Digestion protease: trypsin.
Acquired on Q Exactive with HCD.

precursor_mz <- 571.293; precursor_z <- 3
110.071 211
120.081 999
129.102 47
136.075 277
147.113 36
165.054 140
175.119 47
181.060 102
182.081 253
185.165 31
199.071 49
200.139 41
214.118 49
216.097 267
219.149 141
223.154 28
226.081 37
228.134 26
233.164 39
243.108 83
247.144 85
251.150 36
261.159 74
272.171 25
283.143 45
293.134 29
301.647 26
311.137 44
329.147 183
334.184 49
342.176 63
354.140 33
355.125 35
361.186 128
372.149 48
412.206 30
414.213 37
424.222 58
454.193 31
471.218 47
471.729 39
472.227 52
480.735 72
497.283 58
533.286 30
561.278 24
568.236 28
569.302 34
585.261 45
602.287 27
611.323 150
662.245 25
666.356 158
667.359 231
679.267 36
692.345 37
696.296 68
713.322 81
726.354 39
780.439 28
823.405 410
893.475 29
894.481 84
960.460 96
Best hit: SQLFYIHPDNPQPR [almost certain]
Modified residues: none
Elemental formula: C78H114N22O22
Calculated mass: 1710.8478 Da
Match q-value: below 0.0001
Neutral mass: 1710.857 Da
Order taken from the database: S1-Q2, F4-I6, P11-Q12
Annotated peaks:
| m/z | ion |
|---|---|
| 175.12 | y1 |
| 272.17 | y2 |
| 497.28 | y4 |
| 611.32 | y5 |
| 726.35 | y6 |
| 823.41 | y7 |
| 412.21 | y7^2+ |
| 960.46 | y8 |
| 480.74 | y8^2+ |
| 692.35 | y11^2+ |
| 216.10 | b2 |
| 471.73 | y8-H2O^2+ |
| 472.23 | y8-NH3^2+ |
| 199.07 | b2-NH3 |
| 223.15 | int. IH-CO |
| 233.16 | int. LF-CO |
| 251.15 | int. IH |
| 261.16 | int. LF |
| 283.14 | int. FY-CO |
| 311.14 | int. FY |
| 414.21 | int. YIH |
| 424.22 | int. LFY |
| 561.28 | int. FYIH |
| 110.07 | imm H |
| 120.08 | imm F |
| 136.08 | imm Y |